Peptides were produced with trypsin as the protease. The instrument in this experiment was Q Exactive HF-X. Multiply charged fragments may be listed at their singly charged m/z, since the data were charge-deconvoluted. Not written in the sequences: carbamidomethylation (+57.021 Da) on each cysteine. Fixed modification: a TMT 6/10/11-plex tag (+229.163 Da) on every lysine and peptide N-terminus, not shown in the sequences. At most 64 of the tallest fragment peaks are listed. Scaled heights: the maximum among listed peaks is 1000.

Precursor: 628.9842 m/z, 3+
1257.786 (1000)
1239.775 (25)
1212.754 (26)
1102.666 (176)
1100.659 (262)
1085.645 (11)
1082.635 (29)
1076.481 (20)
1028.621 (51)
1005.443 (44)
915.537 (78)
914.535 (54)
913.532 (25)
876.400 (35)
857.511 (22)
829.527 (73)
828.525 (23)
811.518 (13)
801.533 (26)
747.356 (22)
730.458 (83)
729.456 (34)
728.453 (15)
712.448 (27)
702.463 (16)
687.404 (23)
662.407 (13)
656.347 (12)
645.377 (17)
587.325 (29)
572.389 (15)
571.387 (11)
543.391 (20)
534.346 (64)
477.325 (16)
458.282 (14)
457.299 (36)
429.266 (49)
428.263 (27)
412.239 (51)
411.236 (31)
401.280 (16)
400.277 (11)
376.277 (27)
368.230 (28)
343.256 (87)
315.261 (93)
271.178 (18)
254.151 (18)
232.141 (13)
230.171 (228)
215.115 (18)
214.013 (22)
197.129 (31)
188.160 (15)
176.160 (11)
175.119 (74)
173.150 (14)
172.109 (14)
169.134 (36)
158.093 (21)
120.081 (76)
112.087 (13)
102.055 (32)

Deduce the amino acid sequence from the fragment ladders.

The 3+ precursor ion, m/z 628.9842, has neutral mass 1883.931 Da.

The y ladder begins at 19.018 (water plus a proton) and is read from the C-terminus:
y1 376.277: +357.259 = K(+229.16)
y2 477.325: +101.048 = T
y3 534.346: +57.021 = G
y4 662.407: +128.061 = Q
Subtracting the last y ion from MH+: 1222.53 = a gap that this step does not resolve

b-ion series, N-terminus onward, starting at 1.007 (a proton):
b1 343.256: +342.249 = L/I with the terminal +229.16
b2 458.282: +115.026 = D
b3 587.325: +129.043 = E
b4 747.356: +160.031 = C(+57.02)
b5 876.400: +129.044 = E
b6 1005.443: +129.043 = E
b7 1076.481: +71.038 = A

Joining the ladders at b 1076.481 and y 662.407: 147.06 = F

Match = LDECEEAFQGTK, mass (calc.) = 1883.934 Da. The masses do not tell L from I, so that choice is not read from the ladders.

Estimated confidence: 0.99
Peak annotations:
- 376.277: y1 +K
- 477.325: y2 +T
- 534.346: y3 +G
- 662.407: y4 +Q
- 343.256: b1 +L
- 458.282: b2 +D
- 587.325: b3 +E
- 747.356: b4 +C
- 876.400: b5 +E
- 1005.443: b6 +E
- 1076.481: b7 +A
- 645.377: y4-17
- 315.261: a1
- 102.055: imm E
- 120.081: imm F
- 230.171: cleaved tag